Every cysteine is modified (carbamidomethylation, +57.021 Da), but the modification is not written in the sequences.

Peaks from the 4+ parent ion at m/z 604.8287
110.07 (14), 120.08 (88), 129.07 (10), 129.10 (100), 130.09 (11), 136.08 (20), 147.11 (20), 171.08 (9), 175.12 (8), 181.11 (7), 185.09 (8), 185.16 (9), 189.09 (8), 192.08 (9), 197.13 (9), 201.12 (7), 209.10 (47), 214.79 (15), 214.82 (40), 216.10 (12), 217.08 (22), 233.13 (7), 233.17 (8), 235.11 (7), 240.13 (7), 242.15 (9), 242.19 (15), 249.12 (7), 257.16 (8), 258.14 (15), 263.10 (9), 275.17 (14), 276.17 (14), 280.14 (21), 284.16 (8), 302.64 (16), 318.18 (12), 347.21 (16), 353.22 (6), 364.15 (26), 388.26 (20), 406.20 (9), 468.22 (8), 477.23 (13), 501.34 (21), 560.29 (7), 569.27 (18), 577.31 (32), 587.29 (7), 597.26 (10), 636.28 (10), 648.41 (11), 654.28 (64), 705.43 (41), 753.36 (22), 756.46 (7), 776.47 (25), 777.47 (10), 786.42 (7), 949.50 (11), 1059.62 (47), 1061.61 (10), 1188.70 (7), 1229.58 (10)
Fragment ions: immonium H 110.07; immonium F 120.08; int(AG) 129.07; y1-H2O 129.10; y1-NH3 130.09; y1 147.11; int(ST-H2O) 171.08; a2 181.11; int(PS) 185.09; int(ST) 189.09; int(VT) 201.12; b2 209.10; int(TN(deam)) 217.08; int(N(deam)F-CO) 235.11; int(LQ) 242.15; int(LK) 242.19; y2-H2O 257.16; y2-NH3 258.14; int(N(deam)F) 263.10; y2 275.17; b3 280.14; int(PSV) 284.16; int(GFL) 318.18; y6++ 353.22; int(TN(deam)F) 364.15; y3 388.26; b5 468.22; y4 501.34; a6 569.27; b6 597.26; b7-H2O 636.28; y5 648.41; b7 654.28; y6 705.43; b8 753.36; y7 776.47; y10 1059.62; b12 1229.58
Putative peptide: AHASTEGVTN(deam)FLKPSVAGFLLQK (0.85)
Elemental formula: C110H174N28O33; Share of listed intensity explained: 72%; Cleavages seen: 15 of 22

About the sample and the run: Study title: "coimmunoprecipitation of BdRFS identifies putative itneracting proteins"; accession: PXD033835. Sample: Brachypodium distachyon. The sample: material: leaf; health: healthy; extract: co-immunoprecipitation eluate, in-gel trypsin digest. The peptides come from proteins digested with trypsin. Instrument and fragmentation method: Q Exactive HF, HCD.